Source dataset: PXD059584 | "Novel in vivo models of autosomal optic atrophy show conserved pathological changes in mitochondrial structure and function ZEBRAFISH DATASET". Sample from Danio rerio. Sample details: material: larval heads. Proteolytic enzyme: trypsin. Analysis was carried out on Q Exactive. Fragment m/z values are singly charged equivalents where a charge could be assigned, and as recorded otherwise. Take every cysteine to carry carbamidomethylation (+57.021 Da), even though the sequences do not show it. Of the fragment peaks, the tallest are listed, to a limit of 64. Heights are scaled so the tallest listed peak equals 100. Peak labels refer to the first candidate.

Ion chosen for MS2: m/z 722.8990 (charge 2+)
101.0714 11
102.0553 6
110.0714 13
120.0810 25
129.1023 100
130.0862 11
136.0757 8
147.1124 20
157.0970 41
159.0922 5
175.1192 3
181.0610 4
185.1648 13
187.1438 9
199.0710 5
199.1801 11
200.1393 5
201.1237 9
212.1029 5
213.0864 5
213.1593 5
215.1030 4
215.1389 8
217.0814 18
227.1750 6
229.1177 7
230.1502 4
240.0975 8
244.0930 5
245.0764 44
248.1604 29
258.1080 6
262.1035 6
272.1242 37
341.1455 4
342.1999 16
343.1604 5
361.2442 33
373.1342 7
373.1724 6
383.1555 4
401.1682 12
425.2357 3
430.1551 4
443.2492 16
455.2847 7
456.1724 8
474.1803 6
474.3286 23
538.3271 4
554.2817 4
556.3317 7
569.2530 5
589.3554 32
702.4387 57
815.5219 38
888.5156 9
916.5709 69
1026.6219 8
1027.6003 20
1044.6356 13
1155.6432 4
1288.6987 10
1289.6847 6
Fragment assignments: {"101.0714": "imm(Q)", "102.0553": "imm(E)", "129.1023": "a2", "130.0862": "y1-NH3", "147.1124": "y1", "157.0970": "b2", "187.1438": "int(TI-CO)", "199.1801": "int(II-CO)", "201.1237": "int(ID-CO)", "215.1030": "int(VD)", "215.1389": "int(TI)", "217.0814": "int(DE-CO)", "227.1750": "int(II)", "229.1177": "int(ID)", "230.1502": "y2-H2O", "240.0975": "int(EQ-H2O)", "245.0764": "int(DE)", "248.1604": "y2", "258.1080": "int(EQ)", "272.1242": "b3", "342.1999": "int(IID)", "361.2442": "y3", "373.1342": "int(DEQ)", "373.1724": "a4", "383.1555": "b4-H2O", "401.1682": "b4", "443.2492": "int(TIID)", "455.2847": "int(IIDI)", "474.1803": "int(DEQT)", "474.3286": "y4", "589.3554": "y5", "702.4387": "y6", "815.5219": "y7", "916.5709": "y8", "1026.6219": "y9-H2O", "1027.6003": "y9-NH3", "1044.6356": "y9", "1288.6987": "y11"}
Best match: GVDEQTIIDILTK
Posterior probability: 0.99
Elemental formula: C63H109N15O23; Monoisotopic mass: 1443.7821 Da; Precursor mass error: +0.9 ppm; Matched intensity: 82%; Backbone bonds with an ion: 11 of 12; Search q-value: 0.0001; From protein: Annexin (anxa2a, Q804G9)